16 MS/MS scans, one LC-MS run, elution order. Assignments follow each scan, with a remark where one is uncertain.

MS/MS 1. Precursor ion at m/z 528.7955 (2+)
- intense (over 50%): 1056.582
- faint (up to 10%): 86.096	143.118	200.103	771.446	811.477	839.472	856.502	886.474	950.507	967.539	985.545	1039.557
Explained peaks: precursor = 1056.582; a2 = 143.118; y8 = 886.474; y7 = 771.446; b9 = 967.539; imm L/I = 86.096; b8 = 839.472; b9-NH3 = 950.507; a8 = 811.477; y2-H2O = 200.103
Peptide call: GLDKRTPAQA
Assignment confidence: 0.90
Molecular formula: C44H77N15O15
Matched intensity: 95%
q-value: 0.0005

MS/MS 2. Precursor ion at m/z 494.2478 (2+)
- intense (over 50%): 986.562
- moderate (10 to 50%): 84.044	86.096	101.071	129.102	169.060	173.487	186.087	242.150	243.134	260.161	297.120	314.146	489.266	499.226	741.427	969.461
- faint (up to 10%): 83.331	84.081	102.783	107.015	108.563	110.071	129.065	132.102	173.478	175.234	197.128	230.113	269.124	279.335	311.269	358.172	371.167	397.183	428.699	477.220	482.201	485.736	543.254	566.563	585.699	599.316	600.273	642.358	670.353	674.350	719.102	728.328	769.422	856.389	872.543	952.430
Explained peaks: y4 = 489.266; b5 = 499.226; imm Q = 101.071; imm Q-NH3 = 84.044; imm L/I = 86.096; y2-H2O = 242.150; b3 = 314.146; b2-NH3 = 169.060; b3-NH3 = 297.120; y2 = 260.161; y2-NH3 = 243.134; b2 = 186.087; b8 = 856.389; y1 = 132.102; b6 = 600.273; b5-NH3 = 482.201; b7 = 728.328; y5-H2O = 599.316; precursor-NH3++ = 485.736; y6 = 674.350; b4 = 371.167; internal-QTQ = 358.172
Peptide call: GQQGQTQQI
Assignment confidence: 0.99
Molecular formula: C39H66N14O16
Matched intensity: 43%
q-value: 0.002

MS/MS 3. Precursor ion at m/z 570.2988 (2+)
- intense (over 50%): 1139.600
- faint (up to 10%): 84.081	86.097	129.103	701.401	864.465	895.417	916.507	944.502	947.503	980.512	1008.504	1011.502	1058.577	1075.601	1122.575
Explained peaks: precursor = 1139.600; y7 = 864.465; y8-CH4SO = 947.503; imm K-NH3 = 84.081; y8 = 1011.502; b8 = 1008.504; a8 = 980.512; b7 = 895.417; imm L/I = 86.097; b8-CH4SO = 944.502; y6 = 701.401
Peptide call: KM(ox)YGRNELI
Assignment confidence: 0.90
Molecular formula: C49H82N14O15S
Matched intensity: 91%
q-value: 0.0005

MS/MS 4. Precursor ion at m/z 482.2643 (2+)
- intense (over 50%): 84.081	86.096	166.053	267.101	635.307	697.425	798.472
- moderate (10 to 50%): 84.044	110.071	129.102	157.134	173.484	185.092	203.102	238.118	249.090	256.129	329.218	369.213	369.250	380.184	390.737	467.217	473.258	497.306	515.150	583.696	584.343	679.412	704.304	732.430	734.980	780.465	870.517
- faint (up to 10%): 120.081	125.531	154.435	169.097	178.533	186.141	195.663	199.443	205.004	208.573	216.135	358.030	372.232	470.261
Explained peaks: y2 = 267.101; b7 = 697.425; y1 = 166.053; y6 = 635.307; imm L/I = 86.096; b8 = 798.472; imm K-NH3 = 84.081; b3 = 329.218; internal-PAS = 256.129; b8-H2O = 780.465; b7-H2O = 679.412; internal-SLPA = 369.213; precursor-H2O++ = 473.258; internal-PAS-H2O = 238.118; b6 = 584.343; y4 = 467.217; y2-H2O = 249.090; y3 = 380.184; b8-H2O++ = 390.737; b5 = 497.306; y2-CH4SO = 203.102; internal-PA = 169.097; internal-PASIT = 470.261; b2 = 216.135
Peptide call: KSLPASITM(ox)
Assignment confidence: 0.99
Molecular formula: C41H74N10O14S
Matched intensity: 75%
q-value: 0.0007

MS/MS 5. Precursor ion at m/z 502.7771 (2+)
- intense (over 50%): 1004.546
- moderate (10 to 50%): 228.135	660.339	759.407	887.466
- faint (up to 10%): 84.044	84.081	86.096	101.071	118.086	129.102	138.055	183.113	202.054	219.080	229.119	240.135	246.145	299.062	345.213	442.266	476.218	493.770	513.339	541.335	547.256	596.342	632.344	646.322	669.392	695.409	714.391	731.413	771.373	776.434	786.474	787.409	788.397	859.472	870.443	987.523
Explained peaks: precursor = 1004.546; b8 = 887.466; b7 = 759.407; b6 = 660.339; y2-H2O = 228.135; y2 = 246.145; y2-NH3 = 229.119; imm E-H2O = 84.044; imm L/I = 86.096; imm Q = 101.071; imm K-NH3 = 84.081; a7 = 731.413; y7 = 786.474; b5 = 547.256; b7-CH4SO = 695.409; b6-CH4SO = 596.342; a6 = 632.344; y1 = 118.086; internal-KEAL = 442.266; b2 = 219.080; a8 = 859.472; b8-NH3 = 870.443; b4 = 476.218; y3 = 345.213; precursor-H2O++ = 493.770
Peptide call: AM(ox)KEALVQV
Assignment confidence: 0.99
Molecular formula: C43H77N11O14S
Matched intensity: 86%
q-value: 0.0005

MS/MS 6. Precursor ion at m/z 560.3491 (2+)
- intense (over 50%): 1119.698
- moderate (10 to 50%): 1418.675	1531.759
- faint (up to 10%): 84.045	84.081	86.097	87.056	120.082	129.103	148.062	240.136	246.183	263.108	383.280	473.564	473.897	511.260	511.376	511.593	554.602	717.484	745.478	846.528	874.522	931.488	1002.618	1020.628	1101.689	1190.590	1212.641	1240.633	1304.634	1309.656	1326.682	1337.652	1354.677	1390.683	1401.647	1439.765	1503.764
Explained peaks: precursor = 1119.698; b8 = 1002.618; imm L/I = 86.097; b7 = 874.522; imm K-NH3 = 84.081; a7 = 846.528; a6 = 717.484; b6 = 745.478; y2 = 246.183; b3 = 383.280; b4 = 511.376; imm E-H2O = 84.045
Peptide call: RLIKAYEKV
Assignment confidence: 0.55
Lower-ranked matches: RLIKSFEKV - 0.30; another sequence or form - 0.15
Different peptides fit this precursor.

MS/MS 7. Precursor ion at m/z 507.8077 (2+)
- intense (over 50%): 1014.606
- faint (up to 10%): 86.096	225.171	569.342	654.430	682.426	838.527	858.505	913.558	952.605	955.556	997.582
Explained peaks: precursor = 1014.606; imm L/I = 86.096; b5 = 569.342; a6 = 654.430; b6 = 682.426; y8 = 858.505; b7 = 838.527
Peptide call: RLLEGLRGT
Assignment confidence: 0.90
Molecular formula: C43H79N15O13
Matched intensity: 90%
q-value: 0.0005

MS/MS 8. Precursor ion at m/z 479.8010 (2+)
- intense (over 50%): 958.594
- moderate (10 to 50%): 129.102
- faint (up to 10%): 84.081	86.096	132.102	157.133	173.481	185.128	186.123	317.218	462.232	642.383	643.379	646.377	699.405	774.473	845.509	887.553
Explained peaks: precursor = 958.594; y7 = 774.473; imm L/I = 86.096; imm K-NH3 = 84.081; a2 = 157.133; y6 = 646.377; y8 = 887.553; b7 = 699.405; b2 = 185.128; y3 = 317.218; y1 = 132.102; b6 = 642.383
Peptide call: ALKDTIGKL
Assignment confidence: 0.98
Molecular formula: C43H79N11O13
Matched intensity: 82%
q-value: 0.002

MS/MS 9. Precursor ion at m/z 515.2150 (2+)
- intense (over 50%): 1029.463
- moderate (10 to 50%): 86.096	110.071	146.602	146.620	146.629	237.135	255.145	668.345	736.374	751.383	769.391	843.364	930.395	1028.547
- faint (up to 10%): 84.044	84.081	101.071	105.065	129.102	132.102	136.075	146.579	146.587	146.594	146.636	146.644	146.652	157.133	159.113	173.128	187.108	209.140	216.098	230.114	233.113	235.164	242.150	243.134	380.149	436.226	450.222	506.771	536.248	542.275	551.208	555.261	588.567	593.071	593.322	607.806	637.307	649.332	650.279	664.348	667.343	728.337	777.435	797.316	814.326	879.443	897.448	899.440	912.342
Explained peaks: imm Y = 136.075; b2 = 216.098; imm Q-NH3 = 84.044; y7 = 814.326; b7 = 797.316; imm Q = 101.071; y2 = 233.113; b8 = 912.342; y3 = 380.149; b6 = 650.279; b5 = 551.208
Peptide call: SQYGDVM(ox)DV
Assignment confidence: 0.90
Molecular formula: C42H64N10O18S
Matched intensity: 10%
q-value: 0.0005

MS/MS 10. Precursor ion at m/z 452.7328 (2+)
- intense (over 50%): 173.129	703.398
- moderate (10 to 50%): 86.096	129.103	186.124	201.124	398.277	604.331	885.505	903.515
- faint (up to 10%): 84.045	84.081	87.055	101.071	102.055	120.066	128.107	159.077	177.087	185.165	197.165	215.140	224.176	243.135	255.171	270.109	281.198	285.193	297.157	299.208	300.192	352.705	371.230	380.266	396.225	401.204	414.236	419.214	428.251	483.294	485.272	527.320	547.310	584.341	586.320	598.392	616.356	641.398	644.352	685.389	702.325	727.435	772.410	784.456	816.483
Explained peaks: imm L/I = 86.096; b9 = 702.325; b5-CH4SO = 396.225
Peptide call: GM(ox)LAAGGAGLA
Assignment confidence: 0.50
Lower-ranked matches: another sequence or form - 0.50

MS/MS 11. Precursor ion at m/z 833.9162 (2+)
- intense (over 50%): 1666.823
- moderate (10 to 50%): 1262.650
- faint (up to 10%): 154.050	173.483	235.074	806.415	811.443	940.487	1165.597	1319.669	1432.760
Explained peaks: precursor = 1666.823; y12 = 1262.650; y11 = 1165.597; y13 = 1319.669; y14 = 1432.760; y8 = 811.443; b2 = 235.074; y9 = 940.487
Peptide call: SM(ox)LGPPQELRGPPGSQ
Assignment confidence: 0.90
Molecular formula: C70H115N21O24S
Matched intensity: 97%
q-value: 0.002

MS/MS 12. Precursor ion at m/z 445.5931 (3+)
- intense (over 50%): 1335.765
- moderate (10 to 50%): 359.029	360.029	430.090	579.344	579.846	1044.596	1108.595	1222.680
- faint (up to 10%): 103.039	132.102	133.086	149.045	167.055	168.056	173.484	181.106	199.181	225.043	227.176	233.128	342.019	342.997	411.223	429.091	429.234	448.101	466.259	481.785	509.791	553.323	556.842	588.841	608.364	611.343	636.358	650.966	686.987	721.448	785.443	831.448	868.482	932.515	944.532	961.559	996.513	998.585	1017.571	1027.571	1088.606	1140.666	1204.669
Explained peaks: y9 = 1108.595; y9-CH4SO = 1044.596; y10-CH4SO++ = 579.344; a2 = 199.181; y10++ = 611.343; y8 = 961.559; y8-NH3 = 944.532; b2 = 227.176; y1 = 132.102
Peptide call: LLM(ox)GLRRSPYL
Assignment confidence: 0.90
Molecular formula: C60H103N17O15S
Matched intensity: 22%
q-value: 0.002

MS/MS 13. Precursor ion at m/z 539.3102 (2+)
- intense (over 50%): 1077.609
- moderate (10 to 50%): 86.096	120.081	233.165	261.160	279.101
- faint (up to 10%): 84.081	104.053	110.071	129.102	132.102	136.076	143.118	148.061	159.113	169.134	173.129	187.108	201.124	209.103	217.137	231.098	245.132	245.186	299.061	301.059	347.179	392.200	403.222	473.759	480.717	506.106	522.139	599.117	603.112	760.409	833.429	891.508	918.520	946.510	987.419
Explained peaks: precursor = 1077.609; imm L/I = 86.096; imm F = 120.081; y7 = 891.508; a2 = 159.113; a8 = 918.520; imm Y = 136.076; b7 = 833.429; b2 = 187.108; b8++ = 473.759; imm H = 110.071; b8 = 946.510; y1 = 132.102; imm K-NH3 = 84.081; y2 = 245.186
Peptide call: SVAHKFYLL
Assignment confidence: 0.90
Molecular formula: C53H80N12O12
Matched intensity: 57%
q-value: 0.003

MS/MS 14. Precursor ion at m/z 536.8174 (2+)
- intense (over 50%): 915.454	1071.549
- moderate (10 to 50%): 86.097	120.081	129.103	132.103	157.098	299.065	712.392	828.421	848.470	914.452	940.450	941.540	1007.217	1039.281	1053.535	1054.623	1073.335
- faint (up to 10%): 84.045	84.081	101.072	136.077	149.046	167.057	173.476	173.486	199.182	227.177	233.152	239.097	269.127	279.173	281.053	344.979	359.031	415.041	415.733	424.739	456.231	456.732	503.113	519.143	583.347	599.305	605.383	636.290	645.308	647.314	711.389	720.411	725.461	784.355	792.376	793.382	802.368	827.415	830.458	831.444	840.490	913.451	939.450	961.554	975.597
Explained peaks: imm L/I = 86.097; b8 = 941.540; y1 = 132.103; b7 = 840.490; imm K-NH3 = 84.081; b6 = 725.461; y2 = 233.152; imm Q = 101.072; imm E-H2O = 84.045
Peptide call: KLLQELDTL
Assignment confidence: 0.75
Lower-ranked matches: LKQILEDTI - 0.15
Different peptides fit this precursor.

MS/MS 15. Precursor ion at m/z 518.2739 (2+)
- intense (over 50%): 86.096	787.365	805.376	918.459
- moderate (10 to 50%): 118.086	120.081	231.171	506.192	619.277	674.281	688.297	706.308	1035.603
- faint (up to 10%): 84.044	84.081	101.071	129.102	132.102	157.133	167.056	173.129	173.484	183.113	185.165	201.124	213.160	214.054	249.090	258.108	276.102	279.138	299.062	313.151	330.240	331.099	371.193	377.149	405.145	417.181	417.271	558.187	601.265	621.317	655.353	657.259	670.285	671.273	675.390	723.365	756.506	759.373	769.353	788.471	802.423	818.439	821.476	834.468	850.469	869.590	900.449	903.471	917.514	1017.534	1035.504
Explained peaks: imm L/I = 86.096; b7 = 805.376; b8 = 918.459; b7-H2O = 787.365; y2 = 231.171; b6-H2O = 688.297; y1 = 118.086; b4 = 506.192; b6 = 706.308; b5 = 619.277; b8-H2O = 900.449; b3 = 377.149; internal-QEL = 371.193; b2 = 249.090; internal-QE = 258.108; internal-M(ox)QE = 405.145; internal-LS-CO = 173.129; internal-M(ox)Q = 276.102; b3-CH4SO = 313.151; imm Q = 101.071; internal-LS = 201.124; imm E-H2O = 84.044; b5-H2O = 601.265; y2-H2O = 213.160; y4 = 417.271; internal-LS-H2O = 183.113; y3 = 330.240
Peptide call: TM(ox)QELSVLV
Assignment confidence: 0.99
Molecular formula: C44H78N10O16S
Matched intensity: 76%
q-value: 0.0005

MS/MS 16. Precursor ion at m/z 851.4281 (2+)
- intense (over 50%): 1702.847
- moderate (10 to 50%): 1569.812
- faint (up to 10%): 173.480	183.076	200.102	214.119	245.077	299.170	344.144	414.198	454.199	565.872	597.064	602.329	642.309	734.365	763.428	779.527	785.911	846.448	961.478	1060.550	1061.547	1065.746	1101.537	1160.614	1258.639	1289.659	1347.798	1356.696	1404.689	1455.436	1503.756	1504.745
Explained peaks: b2 = 200.102; y8 = 961.478; y9 = 1060.550; y7 = 846.448; y5 = 602.329; b6 = 642.309; b3 = 299.170; b2-NH3 = 183.076; b4 = 414.198
Peptide call: AQVDEVVDIMRVNVD
Assignment confidence: 0.90
Molecular formula: C71H120N20O26S
Matched intensity: 13%
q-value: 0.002

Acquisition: The analysed material came from Homo sapiens. Experimental condition: run type: fraction series; strain: SK-N-MC expressing HLA-A*02:01; material: cells; health: Ewing sarcoma; treatment: untreated; extract: HLA class I peptides (bb7.2 immunoprecipitation); fraction: 8. The samples were not digested with a protease. MS used: Orbitrap Fusion.